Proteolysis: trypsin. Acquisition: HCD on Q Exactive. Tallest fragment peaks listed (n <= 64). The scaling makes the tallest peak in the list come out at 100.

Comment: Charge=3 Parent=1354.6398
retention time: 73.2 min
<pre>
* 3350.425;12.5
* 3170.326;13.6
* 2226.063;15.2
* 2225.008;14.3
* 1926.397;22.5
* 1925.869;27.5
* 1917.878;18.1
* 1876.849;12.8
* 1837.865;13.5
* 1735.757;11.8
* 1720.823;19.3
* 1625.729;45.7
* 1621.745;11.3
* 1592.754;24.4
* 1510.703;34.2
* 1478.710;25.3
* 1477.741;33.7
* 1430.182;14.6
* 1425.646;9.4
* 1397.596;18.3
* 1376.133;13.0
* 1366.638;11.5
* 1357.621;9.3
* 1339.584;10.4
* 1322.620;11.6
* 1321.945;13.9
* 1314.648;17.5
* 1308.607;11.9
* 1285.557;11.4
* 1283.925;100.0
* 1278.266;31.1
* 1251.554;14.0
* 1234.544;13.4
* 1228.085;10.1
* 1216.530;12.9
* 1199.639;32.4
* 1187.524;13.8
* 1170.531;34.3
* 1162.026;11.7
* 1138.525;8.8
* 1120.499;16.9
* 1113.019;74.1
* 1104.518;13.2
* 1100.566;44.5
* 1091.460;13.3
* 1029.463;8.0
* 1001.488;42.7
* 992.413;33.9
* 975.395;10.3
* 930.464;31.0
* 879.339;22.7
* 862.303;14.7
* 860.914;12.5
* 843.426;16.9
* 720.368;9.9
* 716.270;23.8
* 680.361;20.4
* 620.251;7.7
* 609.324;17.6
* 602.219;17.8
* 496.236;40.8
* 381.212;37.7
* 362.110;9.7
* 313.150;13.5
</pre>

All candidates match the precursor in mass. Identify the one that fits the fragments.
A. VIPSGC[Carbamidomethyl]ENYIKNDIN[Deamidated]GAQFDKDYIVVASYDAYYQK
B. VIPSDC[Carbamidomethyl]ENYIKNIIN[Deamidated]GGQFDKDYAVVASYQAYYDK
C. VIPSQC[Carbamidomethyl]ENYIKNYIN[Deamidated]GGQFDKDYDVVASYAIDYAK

The answer is VIPSQC[Carbamidomethyl]ENYIKNYIN[Deamidated]GGQFDKDYDVVASYAIDYAK, option C.

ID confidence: secure
Annotation:
1283.925 y33³⁺
1113.019 y20²⁺
1100.566 y10
1001.488 y9
496.236 y4
381.212 y3
1170.531 y21²⁺
1477.741 y13
1199.639 y11
930.464 y8
1592.754 y14
680.361 y6
1720.823 y15
602.219 int(PSQC[Carbamidomethyl]E)
609.324 y5
1314.648 y12
843.426 y7
2225.008 y20
1187.524 b10-NH3
1837.865 b15
313.150 int(PSQ)
1104.518 y20-NH3²⁺
1876.849 y32²⁺
860.914 y15²⁺
1308.607 y23²⁺
1162.026 y21-NH3²⁺